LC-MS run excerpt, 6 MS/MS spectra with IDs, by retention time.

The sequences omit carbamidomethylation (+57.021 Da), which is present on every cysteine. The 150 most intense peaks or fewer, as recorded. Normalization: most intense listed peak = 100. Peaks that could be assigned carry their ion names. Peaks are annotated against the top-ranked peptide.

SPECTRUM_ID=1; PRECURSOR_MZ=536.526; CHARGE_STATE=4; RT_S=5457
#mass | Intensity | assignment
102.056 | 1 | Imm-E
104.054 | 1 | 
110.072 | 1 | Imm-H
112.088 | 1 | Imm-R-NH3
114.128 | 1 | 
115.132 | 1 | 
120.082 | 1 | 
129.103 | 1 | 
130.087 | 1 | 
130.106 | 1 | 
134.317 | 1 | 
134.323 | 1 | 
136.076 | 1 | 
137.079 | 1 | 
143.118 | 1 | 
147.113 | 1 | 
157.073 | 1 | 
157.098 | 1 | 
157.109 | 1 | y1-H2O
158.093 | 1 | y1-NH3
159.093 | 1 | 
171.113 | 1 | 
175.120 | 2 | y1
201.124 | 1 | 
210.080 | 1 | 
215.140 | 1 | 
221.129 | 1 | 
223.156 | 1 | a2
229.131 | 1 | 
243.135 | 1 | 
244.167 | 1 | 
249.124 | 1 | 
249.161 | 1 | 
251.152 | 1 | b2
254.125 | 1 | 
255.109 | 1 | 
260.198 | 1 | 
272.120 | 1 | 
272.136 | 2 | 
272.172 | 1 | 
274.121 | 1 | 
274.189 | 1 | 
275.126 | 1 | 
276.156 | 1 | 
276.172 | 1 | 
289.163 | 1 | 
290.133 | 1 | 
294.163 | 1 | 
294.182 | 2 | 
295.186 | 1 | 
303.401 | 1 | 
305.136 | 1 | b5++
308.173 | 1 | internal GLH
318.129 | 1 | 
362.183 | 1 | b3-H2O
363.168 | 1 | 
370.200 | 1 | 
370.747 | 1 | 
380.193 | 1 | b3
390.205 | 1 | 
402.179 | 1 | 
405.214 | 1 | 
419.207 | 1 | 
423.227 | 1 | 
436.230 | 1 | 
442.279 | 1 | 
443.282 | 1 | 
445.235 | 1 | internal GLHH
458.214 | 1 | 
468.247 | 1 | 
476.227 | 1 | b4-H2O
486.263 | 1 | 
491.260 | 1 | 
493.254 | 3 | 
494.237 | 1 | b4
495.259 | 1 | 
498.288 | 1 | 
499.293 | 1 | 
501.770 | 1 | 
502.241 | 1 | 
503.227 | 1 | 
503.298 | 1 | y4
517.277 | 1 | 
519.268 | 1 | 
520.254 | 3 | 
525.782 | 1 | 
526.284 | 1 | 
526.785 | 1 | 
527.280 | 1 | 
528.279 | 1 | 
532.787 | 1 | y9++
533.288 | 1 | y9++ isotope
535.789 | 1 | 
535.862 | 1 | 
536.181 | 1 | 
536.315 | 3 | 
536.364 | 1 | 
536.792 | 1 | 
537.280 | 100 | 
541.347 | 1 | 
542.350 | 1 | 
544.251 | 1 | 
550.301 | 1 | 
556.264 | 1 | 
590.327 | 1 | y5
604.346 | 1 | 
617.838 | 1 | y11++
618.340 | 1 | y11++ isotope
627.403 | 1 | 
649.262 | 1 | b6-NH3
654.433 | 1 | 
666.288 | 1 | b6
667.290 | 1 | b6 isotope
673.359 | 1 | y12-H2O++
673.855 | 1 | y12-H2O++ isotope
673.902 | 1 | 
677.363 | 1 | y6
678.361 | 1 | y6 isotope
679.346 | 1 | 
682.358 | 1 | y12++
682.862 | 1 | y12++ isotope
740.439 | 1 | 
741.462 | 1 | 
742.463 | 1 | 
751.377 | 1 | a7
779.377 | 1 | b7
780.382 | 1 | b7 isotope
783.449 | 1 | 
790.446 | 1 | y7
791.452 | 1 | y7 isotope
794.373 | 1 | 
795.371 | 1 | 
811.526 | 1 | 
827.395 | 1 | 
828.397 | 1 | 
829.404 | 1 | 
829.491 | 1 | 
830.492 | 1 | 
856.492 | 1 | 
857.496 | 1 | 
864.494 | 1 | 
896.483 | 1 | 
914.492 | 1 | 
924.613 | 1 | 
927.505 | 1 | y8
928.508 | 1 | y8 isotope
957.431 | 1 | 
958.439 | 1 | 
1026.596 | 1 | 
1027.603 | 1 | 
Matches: {"HLENDGLEGLHHISSSLQR as its M+1 isotope": "99%"}
Modifications: none

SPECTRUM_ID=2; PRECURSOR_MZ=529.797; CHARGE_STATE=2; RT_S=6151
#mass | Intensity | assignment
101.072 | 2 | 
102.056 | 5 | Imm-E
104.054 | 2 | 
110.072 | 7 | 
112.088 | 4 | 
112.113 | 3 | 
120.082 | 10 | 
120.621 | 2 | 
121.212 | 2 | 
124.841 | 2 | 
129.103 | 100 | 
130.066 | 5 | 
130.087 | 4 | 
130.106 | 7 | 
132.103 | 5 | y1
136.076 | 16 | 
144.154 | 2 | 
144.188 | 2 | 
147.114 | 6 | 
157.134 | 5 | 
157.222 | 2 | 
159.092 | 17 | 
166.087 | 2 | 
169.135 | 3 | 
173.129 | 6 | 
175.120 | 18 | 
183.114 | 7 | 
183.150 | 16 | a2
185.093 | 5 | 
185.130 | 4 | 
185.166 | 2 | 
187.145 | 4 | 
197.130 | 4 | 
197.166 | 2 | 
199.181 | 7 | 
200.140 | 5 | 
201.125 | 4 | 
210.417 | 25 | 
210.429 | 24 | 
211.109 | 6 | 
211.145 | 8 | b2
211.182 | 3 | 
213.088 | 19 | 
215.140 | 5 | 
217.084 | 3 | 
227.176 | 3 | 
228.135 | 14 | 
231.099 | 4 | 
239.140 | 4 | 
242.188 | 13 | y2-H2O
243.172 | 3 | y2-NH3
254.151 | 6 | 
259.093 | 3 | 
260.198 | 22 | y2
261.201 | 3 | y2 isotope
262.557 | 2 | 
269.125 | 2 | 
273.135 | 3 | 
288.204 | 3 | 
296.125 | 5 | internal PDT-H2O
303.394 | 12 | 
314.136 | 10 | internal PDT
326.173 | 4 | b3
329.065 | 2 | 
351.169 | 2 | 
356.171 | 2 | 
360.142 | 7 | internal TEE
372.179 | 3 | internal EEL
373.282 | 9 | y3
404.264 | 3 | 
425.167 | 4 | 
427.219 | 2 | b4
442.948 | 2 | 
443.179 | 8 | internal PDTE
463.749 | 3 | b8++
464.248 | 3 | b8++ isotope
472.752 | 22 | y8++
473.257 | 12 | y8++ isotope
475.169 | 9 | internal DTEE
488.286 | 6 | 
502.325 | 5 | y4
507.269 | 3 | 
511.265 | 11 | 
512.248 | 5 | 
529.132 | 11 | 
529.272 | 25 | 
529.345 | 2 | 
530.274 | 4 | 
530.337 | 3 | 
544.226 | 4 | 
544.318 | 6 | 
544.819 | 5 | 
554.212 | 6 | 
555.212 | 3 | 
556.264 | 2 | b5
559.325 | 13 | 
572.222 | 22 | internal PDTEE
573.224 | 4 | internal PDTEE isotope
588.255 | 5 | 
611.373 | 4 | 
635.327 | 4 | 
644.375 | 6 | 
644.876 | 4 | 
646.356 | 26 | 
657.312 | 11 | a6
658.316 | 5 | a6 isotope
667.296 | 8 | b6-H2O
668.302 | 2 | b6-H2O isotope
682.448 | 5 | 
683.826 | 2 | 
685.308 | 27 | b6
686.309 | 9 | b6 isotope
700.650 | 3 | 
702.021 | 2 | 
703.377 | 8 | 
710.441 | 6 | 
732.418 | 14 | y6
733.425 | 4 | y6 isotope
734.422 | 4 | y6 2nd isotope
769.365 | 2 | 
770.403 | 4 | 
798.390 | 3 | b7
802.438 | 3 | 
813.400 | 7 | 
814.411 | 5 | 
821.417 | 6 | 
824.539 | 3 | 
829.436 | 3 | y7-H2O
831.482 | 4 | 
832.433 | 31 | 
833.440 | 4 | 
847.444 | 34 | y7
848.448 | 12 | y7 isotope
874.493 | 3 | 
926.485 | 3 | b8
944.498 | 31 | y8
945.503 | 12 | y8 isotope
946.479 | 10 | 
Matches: {"LPDTEELKL as its M+1 isotope": "99%"}
Modifications: none
Protein: 3-hydroxyisobutyryl-CoA hydrolase, mitochondrial (Hibch, Q86BP1)
Position in protein: 378-386
Protein's organism: Drosophila melanogaster

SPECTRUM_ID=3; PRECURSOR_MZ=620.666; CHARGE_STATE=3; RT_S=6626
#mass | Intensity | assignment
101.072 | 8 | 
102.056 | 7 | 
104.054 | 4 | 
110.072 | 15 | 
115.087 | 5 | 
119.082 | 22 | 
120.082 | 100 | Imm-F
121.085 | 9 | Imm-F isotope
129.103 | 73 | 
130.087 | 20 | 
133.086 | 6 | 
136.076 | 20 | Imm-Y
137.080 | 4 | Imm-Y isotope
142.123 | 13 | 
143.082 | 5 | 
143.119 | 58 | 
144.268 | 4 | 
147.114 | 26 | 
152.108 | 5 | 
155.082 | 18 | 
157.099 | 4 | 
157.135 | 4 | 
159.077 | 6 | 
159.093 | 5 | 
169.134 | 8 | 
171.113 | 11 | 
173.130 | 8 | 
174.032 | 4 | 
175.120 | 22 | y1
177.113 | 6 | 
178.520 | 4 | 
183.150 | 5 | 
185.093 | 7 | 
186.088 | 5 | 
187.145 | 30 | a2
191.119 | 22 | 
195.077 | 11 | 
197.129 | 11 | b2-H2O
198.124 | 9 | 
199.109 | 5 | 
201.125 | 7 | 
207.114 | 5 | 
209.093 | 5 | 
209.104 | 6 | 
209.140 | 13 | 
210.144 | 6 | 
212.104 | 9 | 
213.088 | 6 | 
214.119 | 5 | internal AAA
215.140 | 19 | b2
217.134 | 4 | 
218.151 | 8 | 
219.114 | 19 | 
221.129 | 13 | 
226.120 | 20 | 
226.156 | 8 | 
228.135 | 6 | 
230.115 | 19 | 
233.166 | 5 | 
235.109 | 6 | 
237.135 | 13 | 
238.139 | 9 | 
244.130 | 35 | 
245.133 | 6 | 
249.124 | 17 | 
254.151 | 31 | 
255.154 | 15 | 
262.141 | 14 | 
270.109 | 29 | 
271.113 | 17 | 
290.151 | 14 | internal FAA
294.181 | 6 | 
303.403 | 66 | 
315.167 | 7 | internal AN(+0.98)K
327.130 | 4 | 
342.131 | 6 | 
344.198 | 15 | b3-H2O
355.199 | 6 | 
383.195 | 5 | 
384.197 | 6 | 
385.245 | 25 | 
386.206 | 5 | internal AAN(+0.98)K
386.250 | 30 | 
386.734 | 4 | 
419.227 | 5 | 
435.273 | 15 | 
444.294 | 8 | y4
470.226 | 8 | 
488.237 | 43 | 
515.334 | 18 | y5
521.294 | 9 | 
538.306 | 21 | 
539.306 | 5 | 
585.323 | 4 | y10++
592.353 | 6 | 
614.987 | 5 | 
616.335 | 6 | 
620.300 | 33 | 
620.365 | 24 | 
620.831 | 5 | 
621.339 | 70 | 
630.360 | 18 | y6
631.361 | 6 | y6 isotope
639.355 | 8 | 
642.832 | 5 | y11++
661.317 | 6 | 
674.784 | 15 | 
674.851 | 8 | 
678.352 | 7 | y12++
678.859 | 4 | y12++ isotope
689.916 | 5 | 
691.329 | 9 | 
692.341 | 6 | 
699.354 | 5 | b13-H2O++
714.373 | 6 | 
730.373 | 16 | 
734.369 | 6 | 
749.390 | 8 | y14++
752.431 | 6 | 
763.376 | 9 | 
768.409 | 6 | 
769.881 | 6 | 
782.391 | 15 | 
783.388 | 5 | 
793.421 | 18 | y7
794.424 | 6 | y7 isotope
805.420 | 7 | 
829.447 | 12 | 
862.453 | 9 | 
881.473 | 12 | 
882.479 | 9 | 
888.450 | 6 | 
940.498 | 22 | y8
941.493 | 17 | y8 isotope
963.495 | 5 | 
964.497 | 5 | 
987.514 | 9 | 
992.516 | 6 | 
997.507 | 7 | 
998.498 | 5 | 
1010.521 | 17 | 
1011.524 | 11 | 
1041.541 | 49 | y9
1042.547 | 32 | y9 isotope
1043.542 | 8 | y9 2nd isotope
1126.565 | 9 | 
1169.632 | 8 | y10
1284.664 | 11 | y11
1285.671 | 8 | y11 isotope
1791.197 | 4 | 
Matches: {"LTFAAAN(+0.98)KTFYDAAVVR as its M+1 isotope": "90%"}
Modifications: deamidation on N7
Protein: ATP synthase F(1) complex subunit delta, mitochondrial (ATPsyndelta, Q9W2X6)
Position in protein: 29-45
Protein's organism: Drosophila melanogaster

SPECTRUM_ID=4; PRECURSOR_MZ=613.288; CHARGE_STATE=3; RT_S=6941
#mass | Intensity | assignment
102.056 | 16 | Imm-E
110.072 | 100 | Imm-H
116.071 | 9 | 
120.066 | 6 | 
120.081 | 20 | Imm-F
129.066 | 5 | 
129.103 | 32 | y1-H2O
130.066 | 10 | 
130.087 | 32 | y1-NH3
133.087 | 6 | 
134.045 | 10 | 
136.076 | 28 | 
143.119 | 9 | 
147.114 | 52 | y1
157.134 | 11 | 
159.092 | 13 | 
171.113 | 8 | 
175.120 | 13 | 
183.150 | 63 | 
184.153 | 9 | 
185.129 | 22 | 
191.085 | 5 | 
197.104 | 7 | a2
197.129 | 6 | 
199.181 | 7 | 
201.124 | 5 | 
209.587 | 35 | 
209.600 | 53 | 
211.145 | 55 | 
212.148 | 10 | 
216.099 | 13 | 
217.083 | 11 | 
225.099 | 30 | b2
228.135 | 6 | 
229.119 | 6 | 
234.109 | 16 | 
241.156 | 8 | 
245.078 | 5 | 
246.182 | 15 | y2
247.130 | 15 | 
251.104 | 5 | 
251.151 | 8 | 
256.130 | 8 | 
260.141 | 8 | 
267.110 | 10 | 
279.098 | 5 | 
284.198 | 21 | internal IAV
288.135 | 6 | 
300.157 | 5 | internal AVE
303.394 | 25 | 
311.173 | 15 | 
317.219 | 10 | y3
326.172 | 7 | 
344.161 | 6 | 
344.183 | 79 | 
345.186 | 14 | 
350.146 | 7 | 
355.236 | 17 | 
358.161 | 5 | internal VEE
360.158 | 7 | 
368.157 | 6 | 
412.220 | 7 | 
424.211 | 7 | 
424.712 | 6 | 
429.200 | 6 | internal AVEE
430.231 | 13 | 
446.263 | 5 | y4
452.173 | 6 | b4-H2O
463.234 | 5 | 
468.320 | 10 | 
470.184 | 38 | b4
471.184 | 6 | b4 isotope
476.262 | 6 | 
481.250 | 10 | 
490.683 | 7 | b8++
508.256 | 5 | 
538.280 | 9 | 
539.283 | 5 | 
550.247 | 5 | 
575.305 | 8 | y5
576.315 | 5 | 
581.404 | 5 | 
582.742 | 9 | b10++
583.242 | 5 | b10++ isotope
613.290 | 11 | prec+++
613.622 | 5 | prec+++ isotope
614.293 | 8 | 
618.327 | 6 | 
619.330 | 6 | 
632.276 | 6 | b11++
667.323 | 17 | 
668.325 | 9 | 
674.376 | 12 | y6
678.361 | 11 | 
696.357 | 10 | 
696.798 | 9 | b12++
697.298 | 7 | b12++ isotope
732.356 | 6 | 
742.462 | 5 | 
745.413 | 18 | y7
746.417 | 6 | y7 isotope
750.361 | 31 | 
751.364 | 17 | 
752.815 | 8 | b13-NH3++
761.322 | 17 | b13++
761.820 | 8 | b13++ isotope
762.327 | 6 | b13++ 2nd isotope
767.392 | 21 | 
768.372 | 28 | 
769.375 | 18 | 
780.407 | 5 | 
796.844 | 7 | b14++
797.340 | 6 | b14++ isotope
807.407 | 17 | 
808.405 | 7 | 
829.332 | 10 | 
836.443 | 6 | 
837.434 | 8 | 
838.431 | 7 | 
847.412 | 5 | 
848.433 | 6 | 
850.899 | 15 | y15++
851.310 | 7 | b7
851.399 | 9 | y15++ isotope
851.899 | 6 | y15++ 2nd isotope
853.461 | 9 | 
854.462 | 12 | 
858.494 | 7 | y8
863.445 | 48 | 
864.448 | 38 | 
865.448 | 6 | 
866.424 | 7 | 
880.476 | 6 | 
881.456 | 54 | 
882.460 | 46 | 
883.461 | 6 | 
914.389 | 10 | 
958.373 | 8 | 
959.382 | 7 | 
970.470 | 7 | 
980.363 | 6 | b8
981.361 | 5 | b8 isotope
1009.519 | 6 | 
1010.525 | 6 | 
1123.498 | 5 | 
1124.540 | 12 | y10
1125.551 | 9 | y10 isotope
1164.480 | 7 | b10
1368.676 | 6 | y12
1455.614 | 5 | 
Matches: {"HSMNPFDEIAVEEAVK + a sodium ion in place of a proton (+21.982 Da) (site open)": "90%"}
Protein: Electron transfer flavoprotein subunit beta (Etfb, Q8MR58)
Position in protein: 35-50
Protein's organism: Drosophila melanogaster

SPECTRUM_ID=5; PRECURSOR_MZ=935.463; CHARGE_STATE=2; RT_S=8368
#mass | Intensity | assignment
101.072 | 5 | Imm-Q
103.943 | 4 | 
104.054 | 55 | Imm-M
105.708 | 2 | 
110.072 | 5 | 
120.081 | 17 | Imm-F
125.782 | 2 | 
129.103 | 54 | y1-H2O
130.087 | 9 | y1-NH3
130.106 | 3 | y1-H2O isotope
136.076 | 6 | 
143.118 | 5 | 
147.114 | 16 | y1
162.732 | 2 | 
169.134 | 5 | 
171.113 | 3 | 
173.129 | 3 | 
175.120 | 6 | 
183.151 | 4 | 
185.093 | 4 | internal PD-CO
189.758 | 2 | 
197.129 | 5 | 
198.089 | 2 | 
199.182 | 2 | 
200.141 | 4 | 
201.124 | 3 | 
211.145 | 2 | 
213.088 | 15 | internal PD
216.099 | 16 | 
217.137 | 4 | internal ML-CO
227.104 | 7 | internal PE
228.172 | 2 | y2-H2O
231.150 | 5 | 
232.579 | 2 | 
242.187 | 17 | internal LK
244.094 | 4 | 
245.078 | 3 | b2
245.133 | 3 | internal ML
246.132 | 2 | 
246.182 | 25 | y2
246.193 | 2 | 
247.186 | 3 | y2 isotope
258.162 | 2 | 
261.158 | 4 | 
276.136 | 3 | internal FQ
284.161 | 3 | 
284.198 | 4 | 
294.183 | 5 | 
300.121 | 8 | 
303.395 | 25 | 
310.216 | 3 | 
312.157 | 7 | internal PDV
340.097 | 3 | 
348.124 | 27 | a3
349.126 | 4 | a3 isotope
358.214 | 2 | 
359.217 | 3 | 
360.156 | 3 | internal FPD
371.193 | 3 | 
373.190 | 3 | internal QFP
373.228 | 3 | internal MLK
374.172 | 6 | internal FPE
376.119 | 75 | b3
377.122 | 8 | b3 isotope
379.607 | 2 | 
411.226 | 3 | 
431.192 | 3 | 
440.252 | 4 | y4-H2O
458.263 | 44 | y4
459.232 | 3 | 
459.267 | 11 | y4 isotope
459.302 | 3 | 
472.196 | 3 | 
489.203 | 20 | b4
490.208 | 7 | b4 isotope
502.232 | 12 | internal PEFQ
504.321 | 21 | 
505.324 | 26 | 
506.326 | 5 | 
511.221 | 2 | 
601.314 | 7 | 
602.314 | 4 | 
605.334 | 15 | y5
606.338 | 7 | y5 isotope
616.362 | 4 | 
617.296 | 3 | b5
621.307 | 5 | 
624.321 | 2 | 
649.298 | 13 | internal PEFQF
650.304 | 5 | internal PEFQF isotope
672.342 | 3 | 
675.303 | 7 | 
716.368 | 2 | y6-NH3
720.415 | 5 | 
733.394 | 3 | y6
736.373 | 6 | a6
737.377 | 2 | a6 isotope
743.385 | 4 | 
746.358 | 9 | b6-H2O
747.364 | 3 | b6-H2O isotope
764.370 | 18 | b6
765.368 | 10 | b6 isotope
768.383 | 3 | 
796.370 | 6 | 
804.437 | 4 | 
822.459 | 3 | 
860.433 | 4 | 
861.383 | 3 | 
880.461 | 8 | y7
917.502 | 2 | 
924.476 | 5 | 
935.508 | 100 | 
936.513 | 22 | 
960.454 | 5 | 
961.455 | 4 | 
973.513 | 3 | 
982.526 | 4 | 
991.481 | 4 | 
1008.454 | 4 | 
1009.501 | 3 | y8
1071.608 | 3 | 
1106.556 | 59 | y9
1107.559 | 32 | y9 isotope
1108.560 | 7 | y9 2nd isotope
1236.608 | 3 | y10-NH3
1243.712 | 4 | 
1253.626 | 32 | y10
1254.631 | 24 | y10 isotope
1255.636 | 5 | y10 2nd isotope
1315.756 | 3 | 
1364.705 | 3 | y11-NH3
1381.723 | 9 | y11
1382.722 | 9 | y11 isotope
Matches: {"(+27.99)-TDMLKFPEFQFPDVK": "90%"}
Modifications: formylation on the N-terminus
Protein: ATP synthase-coupling factor 6, mitochondrial (ATPsynCF6, Q24407)
Position in protein: 83-97
Protein's organism: Drosophila melanogaster

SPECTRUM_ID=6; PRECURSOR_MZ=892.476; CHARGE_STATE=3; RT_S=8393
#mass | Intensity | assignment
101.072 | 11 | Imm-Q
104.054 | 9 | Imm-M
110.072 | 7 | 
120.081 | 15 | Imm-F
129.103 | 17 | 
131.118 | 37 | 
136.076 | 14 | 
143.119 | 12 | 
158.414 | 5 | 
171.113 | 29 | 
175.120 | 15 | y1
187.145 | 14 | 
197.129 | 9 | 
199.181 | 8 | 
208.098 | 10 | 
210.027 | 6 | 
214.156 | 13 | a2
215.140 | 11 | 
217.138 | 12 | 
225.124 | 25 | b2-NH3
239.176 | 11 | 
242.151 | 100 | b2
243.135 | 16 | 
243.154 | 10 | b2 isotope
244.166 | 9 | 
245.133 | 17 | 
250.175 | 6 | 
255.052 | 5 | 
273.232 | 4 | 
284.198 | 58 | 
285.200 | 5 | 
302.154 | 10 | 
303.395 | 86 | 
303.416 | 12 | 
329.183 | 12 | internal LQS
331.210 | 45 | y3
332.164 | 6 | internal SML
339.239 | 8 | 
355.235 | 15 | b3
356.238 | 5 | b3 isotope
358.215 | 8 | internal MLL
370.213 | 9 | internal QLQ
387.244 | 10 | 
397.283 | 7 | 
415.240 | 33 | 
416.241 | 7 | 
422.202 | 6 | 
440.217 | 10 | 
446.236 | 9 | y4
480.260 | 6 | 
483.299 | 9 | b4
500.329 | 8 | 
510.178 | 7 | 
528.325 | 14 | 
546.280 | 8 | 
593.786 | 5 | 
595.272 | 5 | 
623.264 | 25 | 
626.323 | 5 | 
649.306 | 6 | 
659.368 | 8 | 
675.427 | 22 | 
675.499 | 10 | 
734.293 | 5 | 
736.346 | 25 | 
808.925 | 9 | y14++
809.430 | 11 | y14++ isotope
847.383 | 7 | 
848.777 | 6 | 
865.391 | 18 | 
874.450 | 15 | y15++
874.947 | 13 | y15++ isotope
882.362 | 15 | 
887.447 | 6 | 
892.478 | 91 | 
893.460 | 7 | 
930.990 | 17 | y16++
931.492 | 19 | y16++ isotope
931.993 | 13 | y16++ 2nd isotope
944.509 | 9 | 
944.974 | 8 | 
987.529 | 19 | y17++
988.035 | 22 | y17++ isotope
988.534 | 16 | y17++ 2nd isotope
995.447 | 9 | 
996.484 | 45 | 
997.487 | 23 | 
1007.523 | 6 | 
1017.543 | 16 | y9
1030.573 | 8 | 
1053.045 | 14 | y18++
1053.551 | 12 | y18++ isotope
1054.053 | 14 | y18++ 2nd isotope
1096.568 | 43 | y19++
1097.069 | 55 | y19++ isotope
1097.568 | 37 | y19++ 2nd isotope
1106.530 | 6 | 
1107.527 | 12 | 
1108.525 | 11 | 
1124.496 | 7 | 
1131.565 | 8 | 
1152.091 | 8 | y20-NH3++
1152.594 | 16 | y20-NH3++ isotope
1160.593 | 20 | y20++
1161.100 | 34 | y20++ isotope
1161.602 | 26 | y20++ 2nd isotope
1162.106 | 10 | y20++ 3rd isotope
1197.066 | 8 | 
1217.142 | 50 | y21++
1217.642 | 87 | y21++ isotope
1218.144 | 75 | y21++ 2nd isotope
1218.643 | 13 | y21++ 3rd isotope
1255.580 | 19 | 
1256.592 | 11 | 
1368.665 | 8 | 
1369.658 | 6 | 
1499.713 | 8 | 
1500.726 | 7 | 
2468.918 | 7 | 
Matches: {"IQLQSMLLMNLESRPVVFEDVGR as its M+1 isotope": "99%"}
Modifications: none
Protein: Mitochondrial-processing peptidase subunit alpha (Mppa, Q7K3W2)
Position in protein: 459-481
Protein's organism: Drosophila melanogaster

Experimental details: This one is from Drosophila melanogaster. Larvae grown on holidic food with light or isotope-labelled serine; total larval proteins reduced, alkylated, trypsin-digested, desalted on C18; LC-MS/MS on Q Exactive HF. Protease used: trypsin. Fragmentation | HCD.